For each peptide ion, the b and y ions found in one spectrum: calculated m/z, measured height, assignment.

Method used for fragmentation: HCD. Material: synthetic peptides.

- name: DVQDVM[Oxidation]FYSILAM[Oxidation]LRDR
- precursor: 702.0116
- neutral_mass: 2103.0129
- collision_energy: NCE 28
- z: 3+
(175.1190,22) <y1>
(215.1026,39) <b2>
(343.1612,25) <b3>
(389.2054,6) <y6++>
(446.2470,7) <y3>
(458.1881,28) <b4>
(545.8055,17) <y9++>
(627.3372,25) <y10++>
(700.8714,56) <y11++>
(774.3891,47) <y12++>
(823.9233,57) <y13++>
(881.4368,100) <y14++>
(945.4661,83) <y15++>
//

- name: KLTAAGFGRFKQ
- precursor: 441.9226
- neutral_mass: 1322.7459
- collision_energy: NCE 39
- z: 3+
(147.0764,74) <y1>
(242.1863,18) <b2>
(275.1714,14) <y2>
(318.1848,2) <y5++>
(343.2340,3) <b3>
(391.7190,13) <y6++>
(414.2711,13) <b4>
(420.2298,23) <y7++>
(422.2398,8) <y3>
(455.7483,24) <y8++>
(485.3082,3) <b5>
(491.2669,8) <y9++>
(525.2982,6) <b10++>
(541.7907,4) <y10++>
(542.3297,4) <b6>
(578.3409,5) <y4>
(635.3624,65) <y5>
(782.4308,39) <y6>
(839.4523,100) <y7>
(910.4894,94) <y8>
(981.5265,41) <y9>
(1049.5891,7) <b10>
(1082.5741,9) <y10>
//

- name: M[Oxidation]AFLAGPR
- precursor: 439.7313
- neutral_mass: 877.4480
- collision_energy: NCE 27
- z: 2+
(175.1190,4) <y1>
(219.0798,49) <b2>
(257.1608,1) <y5++>
(272.1717,4) <y2>
(329.1932,42) <y3>
(330.6950,1) <y6++>
(366.1482,46) <b3>
(400.2303,86) <y4>
(479.2323,4) <b4>
(513.3143,84) <y5>
(550.2694,1) <b5>
(607.2908,1) <b6>
(660.3828,100) <y6>
(731.4199,28) <y7>
//

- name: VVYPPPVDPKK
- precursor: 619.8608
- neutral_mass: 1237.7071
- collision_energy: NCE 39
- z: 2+
(147.1128,16) <y1>
(199.1441,51) <b2>
(275.2078,12) <y2>
(342.2080,4) <y6++>
(372.2605,81) <y3>
(390.7343,16) <y7++>
(439.2607,9) <y8++>
(487.2875,8) <y4>
(586.3559,3) <y5>
(683.4086,37) <y6>
(780.4614,100) <y7>
(877.5142,45) <y8>
(1040.5775,8) <y9>
//